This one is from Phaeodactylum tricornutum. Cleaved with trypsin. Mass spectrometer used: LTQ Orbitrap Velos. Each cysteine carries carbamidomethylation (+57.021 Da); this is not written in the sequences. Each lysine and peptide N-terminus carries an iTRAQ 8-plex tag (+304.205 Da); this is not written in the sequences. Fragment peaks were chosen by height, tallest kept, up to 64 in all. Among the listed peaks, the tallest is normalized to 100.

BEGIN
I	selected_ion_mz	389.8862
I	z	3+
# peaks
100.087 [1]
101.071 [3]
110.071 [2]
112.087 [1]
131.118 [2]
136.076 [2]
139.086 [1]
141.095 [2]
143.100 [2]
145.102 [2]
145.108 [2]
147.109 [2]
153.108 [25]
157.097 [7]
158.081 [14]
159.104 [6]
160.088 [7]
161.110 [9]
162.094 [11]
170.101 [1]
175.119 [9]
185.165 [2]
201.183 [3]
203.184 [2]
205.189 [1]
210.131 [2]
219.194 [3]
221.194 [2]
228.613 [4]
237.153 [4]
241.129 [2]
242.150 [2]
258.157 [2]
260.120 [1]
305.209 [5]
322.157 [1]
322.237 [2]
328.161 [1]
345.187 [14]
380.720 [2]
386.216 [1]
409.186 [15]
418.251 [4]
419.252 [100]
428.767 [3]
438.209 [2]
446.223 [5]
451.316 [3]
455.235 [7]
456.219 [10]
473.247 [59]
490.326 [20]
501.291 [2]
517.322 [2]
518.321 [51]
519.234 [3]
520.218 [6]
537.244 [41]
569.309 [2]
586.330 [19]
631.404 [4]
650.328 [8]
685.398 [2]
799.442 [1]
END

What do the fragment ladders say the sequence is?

Since the precursor at m/z 389.8862 has charge 3+, its neutral mass is 1166.637 Da.

In the y series, reading runs from the C-terminus and begins at water plus a proton (19.018):
y1 175.119: +156.101 = R
y2 322.157: +147.038 = M(+15.99)
y3 409.186: +87.029 = S
y4 537.244: +128.058 = Q
y5 650.328: +113.084 = L/I
Last y ion to whole peptide (MH+): 517.32 = a mass that would fit G + R, or N + V, after taking off the terminal +304.21

b series, N-terminal end first, starting from the mass of a proton (1.007):
b1 419.252: +418.245 = N with the terminal +304.21
b2 518.321: +99.069 = V
b3 631.404: +113.083 = L/I

Sequence matched: NVLQSM(ox)R (theoretical mass 1166.638 Da). The mass differences alone cannot distinguish L from I.

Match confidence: 99%
Assignments: y1 at 175.119, y2 at 322.157, y3 at 409.186, y4 at 537.244, y5 at 650.328, b1 at 419.252, b2 at 518.321, b3 at 631.404, y2-CH4SO at 258.157, y3-CH4SO at 345.187, y4-CH4SO at 473.247, y4-H2O at 519.234, y4-NH3 at 520.218, y4-H2O++ at 260.120, y5-CH4SO at 586.330, y6-CH4SO at 685.398, b2-NH3 at 501.291, a2 at 490.326, int(LQ) at 242.150, imm Q at 101.071, imm R-NH3 at 112.087